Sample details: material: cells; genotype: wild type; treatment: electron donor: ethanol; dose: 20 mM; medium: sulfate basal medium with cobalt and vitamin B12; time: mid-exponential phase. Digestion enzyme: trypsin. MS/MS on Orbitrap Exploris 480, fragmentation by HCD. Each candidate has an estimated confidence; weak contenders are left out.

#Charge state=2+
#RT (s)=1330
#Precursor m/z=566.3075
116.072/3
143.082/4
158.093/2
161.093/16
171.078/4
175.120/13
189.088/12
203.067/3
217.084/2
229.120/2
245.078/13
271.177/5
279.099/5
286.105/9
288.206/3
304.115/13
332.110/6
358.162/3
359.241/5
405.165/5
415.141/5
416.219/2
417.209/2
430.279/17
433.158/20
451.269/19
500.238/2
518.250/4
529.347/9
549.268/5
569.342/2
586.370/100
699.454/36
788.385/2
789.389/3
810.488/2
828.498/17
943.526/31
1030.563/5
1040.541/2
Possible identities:
1) TSDEIGVAALR 0.99
Molecular formula: C47H82N14O18
Calculated mass: 1130.5932 Da
From protein: 4-hydroxy-tetrahydrodipicolinate reductase (dapB, A0A4P6HK22)
Position in protein: 194-204
What each peak is:
| m/z | ion |
|---|---|
| 175.120 | y1 |
| 288.206 | y2 |
| 359.241 | y3 |
| 430.279 | y4 |
| 529.347 | y5 |
| 586.370 | y6 |
| 699.454 | y7 |
| 828.498 | y8 |
| 943.526 | y9 |
| 1030.563 | y10 |
| 189.088 | b2 |
| 304.115 | b3 |
| 433.158 | b4 |
| 158.093 | y1-NH3 |
| 271.177 | y2-NH3 |
| 569.342 | y6-NH3 |
| 810.488 | y8-H2O |
| 171.078 | b2-H2O |
| 286.105 | b3-H2O |
| 161.093 | a2 |
| 405.165 | a4 |
| 143.082 | AA internal |
| 203.067 | SD internal |
| 217.084 | DE-CO internal |
| 245.078 | DE internal |
| 332.110 | SDE internal |
| 358.162 | DEI internal |